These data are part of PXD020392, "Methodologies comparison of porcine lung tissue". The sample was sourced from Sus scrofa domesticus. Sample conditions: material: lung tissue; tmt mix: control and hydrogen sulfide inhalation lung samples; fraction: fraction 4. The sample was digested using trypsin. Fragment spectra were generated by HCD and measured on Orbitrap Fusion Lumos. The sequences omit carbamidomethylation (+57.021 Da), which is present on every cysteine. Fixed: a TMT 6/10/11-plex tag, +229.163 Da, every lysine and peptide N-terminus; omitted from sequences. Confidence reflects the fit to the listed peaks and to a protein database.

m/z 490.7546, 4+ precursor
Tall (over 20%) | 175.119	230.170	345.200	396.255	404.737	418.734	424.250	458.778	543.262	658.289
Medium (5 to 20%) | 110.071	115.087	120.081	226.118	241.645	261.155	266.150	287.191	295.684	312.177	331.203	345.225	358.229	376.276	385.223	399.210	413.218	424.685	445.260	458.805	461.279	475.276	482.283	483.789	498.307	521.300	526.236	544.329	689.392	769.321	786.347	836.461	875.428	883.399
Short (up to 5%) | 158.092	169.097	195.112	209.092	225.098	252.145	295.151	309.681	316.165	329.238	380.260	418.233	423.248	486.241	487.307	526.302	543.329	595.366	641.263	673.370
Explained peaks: {"y1 +R": 175.119, "y2 +H": 312.177, "y3 +S": 399.210, "y4 +S": 486.241, "y5 +G": 543.262, "y6 +N(+0.98)": 658.289, "y7 +Q": 786.347, "y8 +P": 883.399, "b1 +G": 287.191, "b2 +H": 424.250, "b3 +P": 521.300, "b3^2": 261.155, "b4^2 +P": 309.681, "b5 +A": 689.392, "b5^2": 345.200, "b6 +F": 836.461, "b6^2": 418.734, "b7^2 +L": 475.276, "y1-NH3": 158.092, "y2-NH3": 295.151, "y5-NH3": 526.236, "y6-NH3": 641.263, "y7-NH3": 769.321, "a2": 396.255, "int PA": 169.097, "int PP": 195.112, "int SH": 225.098, "int QP": 226.118, "int PPA": 266.150, "int PAF": 316.165, "int PPAF": 413.218, "int PPAFL": 526.302, "H immonium": 110.071, "F immonium": 120.081, "intact tag": 230.170}
Peptide: GHPPAFLQPQN(+0.98)GSSHR, confident, 99%
Modifications: deamidation on N11
Elemental formula: C83[13C]4H131N26[15N]O25
Intensity explained: 69%
Bonds covered: 15 of 15
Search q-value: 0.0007
Precursor neutral mass: 1958.989 Da
Residues whose order the peaks leave open: none